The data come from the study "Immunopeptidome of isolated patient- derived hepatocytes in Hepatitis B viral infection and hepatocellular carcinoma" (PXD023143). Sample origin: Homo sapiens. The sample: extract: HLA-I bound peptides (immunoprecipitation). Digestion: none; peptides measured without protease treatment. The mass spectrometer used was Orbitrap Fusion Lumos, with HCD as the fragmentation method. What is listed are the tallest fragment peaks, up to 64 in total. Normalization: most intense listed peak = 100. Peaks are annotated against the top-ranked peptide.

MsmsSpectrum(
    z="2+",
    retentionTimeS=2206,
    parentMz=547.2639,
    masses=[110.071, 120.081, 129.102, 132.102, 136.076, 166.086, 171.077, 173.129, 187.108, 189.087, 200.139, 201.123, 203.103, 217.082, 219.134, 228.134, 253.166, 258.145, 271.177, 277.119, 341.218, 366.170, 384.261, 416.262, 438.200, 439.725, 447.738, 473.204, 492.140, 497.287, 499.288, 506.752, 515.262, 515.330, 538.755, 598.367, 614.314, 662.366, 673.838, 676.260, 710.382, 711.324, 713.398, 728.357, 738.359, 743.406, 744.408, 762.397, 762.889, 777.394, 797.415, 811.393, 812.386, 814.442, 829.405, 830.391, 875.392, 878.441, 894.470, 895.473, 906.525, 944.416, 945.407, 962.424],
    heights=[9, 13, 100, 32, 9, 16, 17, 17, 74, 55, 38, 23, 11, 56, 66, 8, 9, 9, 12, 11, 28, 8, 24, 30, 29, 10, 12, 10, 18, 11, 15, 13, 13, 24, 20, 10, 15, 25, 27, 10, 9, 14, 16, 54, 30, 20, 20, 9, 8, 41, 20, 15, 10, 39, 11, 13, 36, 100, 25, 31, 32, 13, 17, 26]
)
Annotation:
y2	219.134
b7	728.357
b2	200.139
b8	875.392
y1	132.102
b8(2+)	438.200
b9	962.424
b4	384.261
y2-H2O	201.123
precursor-NH3(2+)	538.755
internal-DDNM(+15.99)	492.140
b9-NH3	945.407
b8-CH4SO	811.393
b5	499.288
b6	614.314
b7-NH3	711.324
b9-H2O	944.416
precursor-CH4SO(2+)	515.262
y8-CH4SO	830.391
b3	271.177
b9-NH3(2+)	473.204
b3-H2O	253.166
y3	366.170
Possible sequences:
- AKAIDDNM(+15.99)SL (0.99)
Molecular formula: C44H76N12O18S | Explained intensity: 34% | Bond coverage: 8 of 9 | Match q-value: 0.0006 | Protein: Carbamoyl-phosphate synthase [ammonia], mitochondrial (CPS1, P31327) | Protein positions: 855-864 | Protein's organism: Homo sapiens | Measured neutral mass: 1092.513 Da
Looks chimeric with: SETDM(+15.99)VRQI/2 at m/z 547.76, with b2 217.082, y3 416.262, y4 515.330, y5 662.366, y6 777.394, y7 878.441